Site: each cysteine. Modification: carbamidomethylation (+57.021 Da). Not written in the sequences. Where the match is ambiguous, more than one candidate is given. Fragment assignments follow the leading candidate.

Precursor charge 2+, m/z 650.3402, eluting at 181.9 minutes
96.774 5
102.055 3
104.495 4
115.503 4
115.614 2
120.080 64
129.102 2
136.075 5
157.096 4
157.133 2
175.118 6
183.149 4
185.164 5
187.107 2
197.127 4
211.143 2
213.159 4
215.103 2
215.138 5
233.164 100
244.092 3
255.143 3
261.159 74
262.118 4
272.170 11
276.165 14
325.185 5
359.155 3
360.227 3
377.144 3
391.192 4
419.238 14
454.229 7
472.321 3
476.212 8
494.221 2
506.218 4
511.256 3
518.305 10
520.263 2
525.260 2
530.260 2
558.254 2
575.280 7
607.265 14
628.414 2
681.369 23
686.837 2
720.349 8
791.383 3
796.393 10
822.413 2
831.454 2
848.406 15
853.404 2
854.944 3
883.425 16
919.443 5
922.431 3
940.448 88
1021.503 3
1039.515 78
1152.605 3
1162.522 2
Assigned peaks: a2 at 233.164, y8 at 940.448, y9 at 1039.515, b2 at 261.159, F immonium at 120.080, y5 at 681.369, y7 at 883.425, y3 at 419.238, y2 at 272.170, y6 at 796.393, y4 at 518.305, y1 at 175.118, int LV-28 at 185.164, Y immonium at 136.075, int VG at 157.096, int LV at 213.159, y10 at 1152.605, y9-18(2+) at 511.256, y8-18 at 922.431, b3 at 360.227, y2-17 at 255.143, y9-18 at 1021.503, int VGSD at 359.155, y9(2+) at 520.263, int VG-28 at 129.102
Leading candidate: FLVGSDYVFPR (confidence 99%)
Modified residues: none
Calculated mass: 1298.6659 Da
Precursor mass error: -0.1 ppm
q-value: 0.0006
Observed mass: 1298.666 Da
Residues whose order the peaks leave open: none

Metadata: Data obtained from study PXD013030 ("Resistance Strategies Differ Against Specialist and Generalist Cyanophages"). Conditions of this sample: organism: Synechococcus; treatment: cyanophage infection. Digest: trypsin. MS2 spectra: HCD, acquired on Q Exactive.